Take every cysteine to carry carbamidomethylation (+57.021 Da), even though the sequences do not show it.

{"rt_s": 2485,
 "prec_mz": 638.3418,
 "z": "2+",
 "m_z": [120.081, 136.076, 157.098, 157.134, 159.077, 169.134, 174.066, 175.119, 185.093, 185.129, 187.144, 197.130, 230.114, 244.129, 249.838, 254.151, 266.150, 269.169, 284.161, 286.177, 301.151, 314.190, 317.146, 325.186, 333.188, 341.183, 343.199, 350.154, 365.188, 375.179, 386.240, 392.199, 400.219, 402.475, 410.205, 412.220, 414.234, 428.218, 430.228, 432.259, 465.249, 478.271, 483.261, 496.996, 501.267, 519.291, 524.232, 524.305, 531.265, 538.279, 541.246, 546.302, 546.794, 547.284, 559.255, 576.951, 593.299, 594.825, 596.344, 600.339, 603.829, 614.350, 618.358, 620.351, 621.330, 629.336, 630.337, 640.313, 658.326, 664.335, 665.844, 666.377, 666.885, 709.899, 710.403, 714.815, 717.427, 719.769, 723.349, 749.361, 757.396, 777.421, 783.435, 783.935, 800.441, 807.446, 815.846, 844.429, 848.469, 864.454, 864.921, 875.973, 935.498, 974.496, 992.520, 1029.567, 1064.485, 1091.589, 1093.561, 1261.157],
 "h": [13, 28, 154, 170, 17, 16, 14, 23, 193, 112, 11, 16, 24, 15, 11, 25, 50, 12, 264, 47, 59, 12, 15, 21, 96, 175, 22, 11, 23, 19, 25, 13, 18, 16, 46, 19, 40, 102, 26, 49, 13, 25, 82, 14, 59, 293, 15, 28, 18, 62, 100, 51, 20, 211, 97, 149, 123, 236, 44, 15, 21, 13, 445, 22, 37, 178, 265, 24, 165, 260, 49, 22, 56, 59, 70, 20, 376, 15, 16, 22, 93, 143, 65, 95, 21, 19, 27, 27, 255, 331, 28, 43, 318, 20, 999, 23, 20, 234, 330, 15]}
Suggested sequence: SPVGSMVVSVSAR (0.99)
Calculated mass: 1274.6653 Da
Explained intensity: 58%
Protein: Protocadherin beta-7 (PCDHB7, Q9Y5E2)
Protein positions: 255-267
Species: Homo sapiens
Precursor neutral mass: 1274.669 Da
Labelled peaks: 157.098 is a(2), 159.077 is int. SA, 169.134 is int. PV-CO, 175.119 is y(1), 185.093 is b(2), 197.130 is int. PV, 244.129 is int. VGS, 254.151 is int. PVG, 266.150 is b(3)-H2O, 284.161 is b(3), 286.177 is int. VVS, 333.188 is y(3), 341.183 is b(4), 400.219 is a(5), 410.205 is b(5)-H2O, 428.218 is b(5), 432.259 is y(4), 519.291 is y(5), 531.265 is a(6), 541.246 is b(6)-H2O, 546.302 is y(11)^2, 559.255 is b(6), 594.825 is y(12)^2, 618.358 is y(6), 629.336 is prec-H2O^2, 640.313 is b(7)-H2O, 658.326 is b(7), 717.427 is y(7), 757.396 is b(8), 844.429 is b(9), 848.469 is y(8), 935.498 is y(9), 992.520 is y(10), 1091.589 is y(11)

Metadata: The material is from Homo sapiens. Acquired with HCD fragmentation.